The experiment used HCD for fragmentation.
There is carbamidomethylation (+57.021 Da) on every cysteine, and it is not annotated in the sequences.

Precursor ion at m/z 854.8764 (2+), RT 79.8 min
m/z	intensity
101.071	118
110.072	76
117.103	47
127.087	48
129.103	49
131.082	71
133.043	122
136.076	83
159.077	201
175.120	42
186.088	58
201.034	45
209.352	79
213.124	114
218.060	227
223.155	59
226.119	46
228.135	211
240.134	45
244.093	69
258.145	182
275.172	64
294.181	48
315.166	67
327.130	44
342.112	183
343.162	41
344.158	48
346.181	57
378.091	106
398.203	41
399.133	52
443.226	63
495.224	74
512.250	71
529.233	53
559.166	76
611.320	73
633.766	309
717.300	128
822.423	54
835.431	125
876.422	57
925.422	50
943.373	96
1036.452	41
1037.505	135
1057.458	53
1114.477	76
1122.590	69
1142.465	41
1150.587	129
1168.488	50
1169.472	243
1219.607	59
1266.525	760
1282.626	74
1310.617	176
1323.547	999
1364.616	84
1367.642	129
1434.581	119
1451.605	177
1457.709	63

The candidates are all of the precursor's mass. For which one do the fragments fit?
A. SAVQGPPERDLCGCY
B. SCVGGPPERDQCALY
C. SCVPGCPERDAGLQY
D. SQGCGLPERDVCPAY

Option A: SAVQGPPERDLCGCY. How many b and y ions does each candidate match? 16 for A, 1 for B, 1 for C and 0 for D.

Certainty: 0.99
Peak labels: y11 = 1323.547 | y10 = 1266.525 | y10 2+ = 633.766 | y9 = 1169.472 | int CG = 218.060 | int VQ = 228.135 | b2 = 159.077 | y2 = 342.112 | b3 = 258.145 | y12 = 1451.605 | b12 = 1310.617 | b10 = 1037.505 | b11 = 1150.587 | b13 = 1367.642 | y12-H2O 2+ = 717.300 | C(cam) immonium = 133.043 | y12-NH3 = 1434.581 | Q immonium = 101.071 | int CGC = 378.091 | y7 = 943.373 | Y immonium = 136.076 | y4 = 559.166 | a12 = 1282.626 | int PERDL = 611.320 | a2 = 131.082 | a11 = 1122.590 | b5 = 443.226 | int QG = 186.088 | y3 = 399.133 | b3-H2O = 240.134